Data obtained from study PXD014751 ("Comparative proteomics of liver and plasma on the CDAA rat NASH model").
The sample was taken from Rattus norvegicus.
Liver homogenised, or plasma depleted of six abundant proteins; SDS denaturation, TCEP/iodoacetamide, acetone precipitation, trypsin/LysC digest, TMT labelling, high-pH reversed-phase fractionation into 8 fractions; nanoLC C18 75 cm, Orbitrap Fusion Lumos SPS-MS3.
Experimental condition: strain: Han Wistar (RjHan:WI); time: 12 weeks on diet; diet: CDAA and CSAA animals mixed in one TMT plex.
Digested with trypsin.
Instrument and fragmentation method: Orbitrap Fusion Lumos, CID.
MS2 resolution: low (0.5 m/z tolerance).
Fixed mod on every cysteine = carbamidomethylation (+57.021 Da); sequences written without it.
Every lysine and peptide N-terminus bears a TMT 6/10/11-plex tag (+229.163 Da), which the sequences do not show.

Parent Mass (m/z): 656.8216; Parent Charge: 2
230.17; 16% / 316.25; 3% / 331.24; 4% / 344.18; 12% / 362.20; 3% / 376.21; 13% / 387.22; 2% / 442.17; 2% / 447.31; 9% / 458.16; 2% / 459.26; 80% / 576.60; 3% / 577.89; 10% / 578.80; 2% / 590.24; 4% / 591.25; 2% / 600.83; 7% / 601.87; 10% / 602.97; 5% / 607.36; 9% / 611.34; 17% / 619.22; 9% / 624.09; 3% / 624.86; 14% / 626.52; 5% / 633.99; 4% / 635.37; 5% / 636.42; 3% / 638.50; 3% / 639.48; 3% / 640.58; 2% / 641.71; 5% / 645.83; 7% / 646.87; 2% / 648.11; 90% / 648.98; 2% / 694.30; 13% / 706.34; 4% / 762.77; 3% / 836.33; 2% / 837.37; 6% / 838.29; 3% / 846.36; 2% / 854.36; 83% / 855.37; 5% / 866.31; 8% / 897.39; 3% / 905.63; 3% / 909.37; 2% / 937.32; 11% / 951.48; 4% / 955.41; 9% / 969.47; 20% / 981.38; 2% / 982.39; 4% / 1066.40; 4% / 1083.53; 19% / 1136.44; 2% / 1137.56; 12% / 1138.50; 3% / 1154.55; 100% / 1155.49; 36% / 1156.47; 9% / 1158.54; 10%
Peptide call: NDCSCAK
Probability correct: 99%
PTMs: only the fixed ones; Molecular formula: C46[13C]8H91N13[15N]2O18S2; Mass error: -2.3 ppm; Intensity explained: 51%; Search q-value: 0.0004; Species: Rattus norvegicus; Neutral mass: 1311.629 Da; Termini: one end was not made by the enzyme; Order not fixed by the main ion series: none
Labelled peaks: 648.11 (parent-H2O++), 854.36 (y5), 459.26 (b2), 969.47 (y6), 694.30 (y4), 376.21 (y1), 344.18 (b1), 937.32 (b6), 447.31 (y2), 607.36 (y3), 619.22 (b3), 866.31 (b5), 837.37 (y5-NH3), 855.37 (y5 isotope), 951.48 (y6-H2O), 706.34 (b4), 590.24 (y3-NH3), 316.25 (a1), 909.37 (a6), 836.33 (y5-H2O), 442.17 (b2-NH3)